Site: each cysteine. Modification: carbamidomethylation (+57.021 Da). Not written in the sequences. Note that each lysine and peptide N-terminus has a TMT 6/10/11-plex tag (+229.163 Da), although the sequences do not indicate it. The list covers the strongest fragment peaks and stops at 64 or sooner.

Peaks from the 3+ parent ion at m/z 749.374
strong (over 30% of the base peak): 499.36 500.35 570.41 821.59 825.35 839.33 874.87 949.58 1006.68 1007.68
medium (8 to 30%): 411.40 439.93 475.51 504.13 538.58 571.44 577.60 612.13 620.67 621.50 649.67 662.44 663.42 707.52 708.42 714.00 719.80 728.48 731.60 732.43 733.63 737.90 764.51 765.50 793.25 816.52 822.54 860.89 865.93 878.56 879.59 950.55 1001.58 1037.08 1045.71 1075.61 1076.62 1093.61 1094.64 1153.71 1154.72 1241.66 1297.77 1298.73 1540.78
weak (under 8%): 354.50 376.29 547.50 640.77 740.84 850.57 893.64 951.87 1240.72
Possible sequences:
1) GNFGGSFAGS(-18.01)FGGAGGHAPGVAR: 50%
2) GNFGGS(-18.01)FAGSFGGAGGHAPGVAR: 40%
Protein match: Heterogeneous nuclear ribonucleoprotein M (HNRNPM, P52272); Position in protein: 628-650
Annotation (best match):
354.50  y7++
411.40  y9++
475.51  y11++
499.36  y5+
500.35  y5+ iso1
504.13  y12++
547.50  b10++
570.41  y6+
571.44  y6+ iso1
577.60  y13++
612.13  y14++ or b11-H2O++
649.67  b12++
662.44  b5+
663.42  b5+ iso1
707.52  y7+
708.42  y7+ iso1
764.51  y8+
793.25  y18++
821.59  y9+ or y19++
839.33  b17++
874.87  b18++
878.56  b7-H2O+
879.59  b7-H2O+ iso1
949.58  y11+
951.87  b20++
1006.68  y12+
1007.68  y12+ iso1
1075.61  b10-H2O+
1093.61  b10+
1153.71  y13+
1240.72  b11+
1297.77  b12+
1298.73  b12+ iso1

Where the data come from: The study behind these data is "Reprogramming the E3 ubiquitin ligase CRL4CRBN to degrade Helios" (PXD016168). Sample origin: Homo sapiens. Recorded for this sample: run type: fraction series; strain: Jurkat; material: cells; health: T-cell acute lymphoblastic leukemia cell line; time: 4 hours; tmt channels: vehicle (DMSO) x3, ALV1 1 µM, ALV2 1 µM; fraction: 18. The peptides come from proteins digested with trypsin. Mass spectrometer Orbitrap Fusion Lumos, fragmentation CID. MS2 resolution: low (0.5 m/z tolerance).